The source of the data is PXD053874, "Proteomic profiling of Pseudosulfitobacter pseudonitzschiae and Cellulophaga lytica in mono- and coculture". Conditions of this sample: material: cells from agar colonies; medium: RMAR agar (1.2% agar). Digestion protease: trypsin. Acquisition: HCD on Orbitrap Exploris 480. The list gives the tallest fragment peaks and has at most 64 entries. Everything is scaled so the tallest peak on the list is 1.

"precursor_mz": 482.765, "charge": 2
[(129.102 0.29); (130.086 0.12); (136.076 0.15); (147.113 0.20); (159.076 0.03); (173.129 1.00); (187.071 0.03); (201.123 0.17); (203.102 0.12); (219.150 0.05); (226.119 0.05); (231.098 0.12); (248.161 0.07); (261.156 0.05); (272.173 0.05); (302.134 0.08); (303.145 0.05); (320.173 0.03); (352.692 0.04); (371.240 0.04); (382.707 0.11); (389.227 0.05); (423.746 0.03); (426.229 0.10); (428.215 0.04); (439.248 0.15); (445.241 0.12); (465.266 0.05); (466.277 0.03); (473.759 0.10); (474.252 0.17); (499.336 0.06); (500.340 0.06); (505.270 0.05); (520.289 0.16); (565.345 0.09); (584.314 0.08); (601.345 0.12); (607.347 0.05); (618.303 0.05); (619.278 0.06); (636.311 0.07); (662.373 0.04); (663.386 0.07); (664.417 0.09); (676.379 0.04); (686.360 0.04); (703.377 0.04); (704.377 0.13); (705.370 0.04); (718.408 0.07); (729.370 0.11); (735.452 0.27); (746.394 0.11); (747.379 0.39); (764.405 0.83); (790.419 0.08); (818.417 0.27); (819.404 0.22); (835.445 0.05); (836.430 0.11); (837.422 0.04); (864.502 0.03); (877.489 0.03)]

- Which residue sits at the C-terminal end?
  K, lysine.

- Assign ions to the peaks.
  147.113 -> y1 | 261.156 -> y2 | 445.241 -> y4 | 601.345 -> y5 | 764.405 -> y6 | 382.707 -> y6(2+) | 877.489 -> y7 | 439.248 -> y7(2+) | 201.123 -> b2 | 520.289 -> b4 | 704.377 -> b6 | 352.692 -> b6(2+) | 818.417 -> b7 | 129.102 -> y1-H2O | 130.086 -> y1-NH3 | 428.215 -> y4-NH3 | 584.314 -> y5-NH3 | 746.394 -> y6-H2O | 747.379 -> y6-NH3 | 686.360 -> b6-H2O | 173.129 -> a2 | 676.379 -> a6 | 790.419 -> a7 | 473.759 -> p-H2O(2+) | 474.252 -> p-NH3(2+) | 320.173 -> internal YR | 136.076 -> imm(Y)

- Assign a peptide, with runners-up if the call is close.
  SLYRPSNK
Chance of being right: 99%